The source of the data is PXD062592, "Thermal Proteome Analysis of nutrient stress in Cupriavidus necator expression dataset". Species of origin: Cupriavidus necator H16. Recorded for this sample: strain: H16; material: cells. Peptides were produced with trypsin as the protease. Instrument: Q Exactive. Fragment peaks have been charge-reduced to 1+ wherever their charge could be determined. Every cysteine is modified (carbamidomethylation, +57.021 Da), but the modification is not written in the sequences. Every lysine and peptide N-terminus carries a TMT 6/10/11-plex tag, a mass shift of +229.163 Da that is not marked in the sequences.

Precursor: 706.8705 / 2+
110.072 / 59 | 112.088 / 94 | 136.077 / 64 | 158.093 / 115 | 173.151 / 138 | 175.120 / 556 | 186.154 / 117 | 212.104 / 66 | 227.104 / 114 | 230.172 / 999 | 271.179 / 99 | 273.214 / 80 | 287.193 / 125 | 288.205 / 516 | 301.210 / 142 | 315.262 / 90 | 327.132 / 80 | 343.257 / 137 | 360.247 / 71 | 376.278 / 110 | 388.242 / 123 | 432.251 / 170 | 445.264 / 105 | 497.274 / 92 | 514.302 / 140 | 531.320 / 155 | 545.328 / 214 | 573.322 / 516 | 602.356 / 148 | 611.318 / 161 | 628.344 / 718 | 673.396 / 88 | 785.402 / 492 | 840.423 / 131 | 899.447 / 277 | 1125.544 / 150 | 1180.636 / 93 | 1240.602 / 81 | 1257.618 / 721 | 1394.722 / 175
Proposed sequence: GTGQPDNPELR 99%
Modified residues: only the fixed ones
Calculated monoisotopic mass: 1411.7258 Da
Share of listed intensity explained: 70%
Backbone bonds with an ion: 8 of 10
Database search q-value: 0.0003
Source protein: peptidylprolyl isomerase (H16_A1514, Q0KBH5)
Cleavage: one end was not made by the enzyme
Order taken from the database: P5-D6, P8-E9
Peaks accounted for: cleaved tag (230.172), y5 (628.344), y1 (175.120), y2 (288.205), b4 (573.322), b6 (785.402), b7 (899.447), a4 (545.328), y5-NH3 (611.318), b9 (1125.544), y4 (514.302), y7 (840.423), b1 (287.193), b2 (388.242), y1-NH3 (158.093), internal-PE (227.104), b3 (445.264), y2-NH3 (271.179), Imm-R-NH3 (112.088), y4-NH3 (497.274), internal-PDN (327.132), a2 (360.247), internal-NP (212.104)